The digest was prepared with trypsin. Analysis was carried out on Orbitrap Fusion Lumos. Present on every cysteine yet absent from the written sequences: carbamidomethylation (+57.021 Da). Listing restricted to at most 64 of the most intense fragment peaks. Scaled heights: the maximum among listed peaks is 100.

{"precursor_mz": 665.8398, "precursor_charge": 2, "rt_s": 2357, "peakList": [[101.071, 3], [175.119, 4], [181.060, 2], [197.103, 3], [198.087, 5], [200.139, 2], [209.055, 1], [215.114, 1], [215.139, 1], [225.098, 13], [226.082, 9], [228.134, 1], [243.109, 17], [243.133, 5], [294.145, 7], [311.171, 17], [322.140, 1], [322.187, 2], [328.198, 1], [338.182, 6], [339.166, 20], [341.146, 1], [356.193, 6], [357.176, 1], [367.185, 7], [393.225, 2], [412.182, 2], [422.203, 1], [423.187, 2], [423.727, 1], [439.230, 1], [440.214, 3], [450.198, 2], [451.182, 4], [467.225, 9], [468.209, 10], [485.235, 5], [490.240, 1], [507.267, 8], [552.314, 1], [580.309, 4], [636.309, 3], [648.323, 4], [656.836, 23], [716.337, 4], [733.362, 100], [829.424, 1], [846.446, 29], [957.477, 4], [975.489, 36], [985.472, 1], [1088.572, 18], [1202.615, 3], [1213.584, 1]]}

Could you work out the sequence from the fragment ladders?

The neutral mass of the precursor (m/z 665.8398, 2+) is 1329.665 Da.

y series, C-terminal residue first, counted from water plus a proton (19.018):
y1 175.119: +156.101 = R
y2 322.187: +147.068 = F
y3 393.225: +71.038 = A
y4 507.267: +114.042 = N
y5 636.309: +129.042 = E
y6 733.362: +97.053 = P
y7 846.446: +113.084 = L/I
y8 975.489: +129.043 = E
y9 1088.572: +113.083 = L/I
y10 1202.615: +114.043 = N
MH+ minus the last y ion: 128.06 = Q

Starting from a proton (1.007), the b series reads from the N-terminus:
b2 243.109: +242.102 = possibly N + Q (order not shown)
b3 356.193: +113.084 = L/I
b4 485.235: +129.042 = E

The matching sequence is QNIELPENAFR, which has a calculated mass of 1329.668 Da. The ladders do not distinguish L from I.

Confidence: very high, 99%
Fragment assignments: 175.119 (y1); 322.187 (y2); 393.225 (y3); 507.267 (y4); 636.309 (y5); 733.362 (y6); 367.185 (y6(2+)); 846.446 (y7); 423.727 (y7(2+)); 975.489 (y8); 1088.572 (y9); 1202.615 (y10); 243.109 (b2); 356.193 (b3); 485.235 (b4); 490.240 (y4-NH3); 716.337 (y6-NH3); 829.424 (y7-NH3); 957.477 (y8-H2O); 225.098 (b2-H2O); 226.082 (b2-NH3); 338.182 (b3-H2O); 339.166 (b3-NH3); 467.225 (b4-H2O); 468.209 (b4-NH3); 580.309 (b5-H2O); 101.071 (a1); 215.114 (a2); 328.198 (a3); 656.836 (precursor-H2O(2+)); 200.139 (int. NI-CO); 215.139 (int. IE-CO); 228.134 (int. NI); 243.133 (int. IE); 341.146 (int. PEN); 357.176 (int. NIE); 412.182 (int. PENA)